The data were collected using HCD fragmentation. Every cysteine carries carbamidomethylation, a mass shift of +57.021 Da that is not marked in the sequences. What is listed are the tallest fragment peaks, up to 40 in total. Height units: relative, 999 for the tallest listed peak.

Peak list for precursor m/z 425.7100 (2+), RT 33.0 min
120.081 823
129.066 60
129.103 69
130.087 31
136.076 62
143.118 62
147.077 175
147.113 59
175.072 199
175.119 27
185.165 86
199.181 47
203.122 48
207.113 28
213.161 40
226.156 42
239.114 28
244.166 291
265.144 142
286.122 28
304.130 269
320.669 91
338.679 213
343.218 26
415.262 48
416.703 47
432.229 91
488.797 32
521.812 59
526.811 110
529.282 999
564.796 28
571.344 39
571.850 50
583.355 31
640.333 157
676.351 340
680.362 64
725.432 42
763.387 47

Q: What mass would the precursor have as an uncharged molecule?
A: The neutral mass is 849.405 Da, from (m/z − 1.00728) × 2.

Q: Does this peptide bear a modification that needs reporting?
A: No, none.

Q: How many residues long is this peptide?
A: Length: 8 residues.

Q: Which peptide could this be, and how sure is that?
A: SSFPGMPK [0.99]

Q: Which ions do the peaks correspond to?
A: 120.081 -> imm(F), 129.103 -> y1-H2O, 130.087 -> y1-NH3, 147.077 -> a2, 147.113 -> y1, 175.072 -> b2, 226.156 -> y2-H2O, 244.166 -> y2, 265.144 -> y5(2+), 286.122 -> int(PGM), 304.130 -> b3-H2O, 338.679 -> y6(2+), 416.703 -> prec-H2O(2+), 432.229 -> y4, 529.282 -> y5, 676.351 -> y6, 763.387 -> y7

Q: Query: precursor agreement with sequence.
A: Theory gives m/z 425.7100; the error is then 0.0 ppm.

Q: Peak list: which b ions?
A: b2.

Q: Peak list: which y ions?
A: y1, y2, y4, y5, y6 and y7.

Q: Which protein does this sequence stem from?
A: Stromelysin-2 (MMP10, P09238), residues 100 to 107.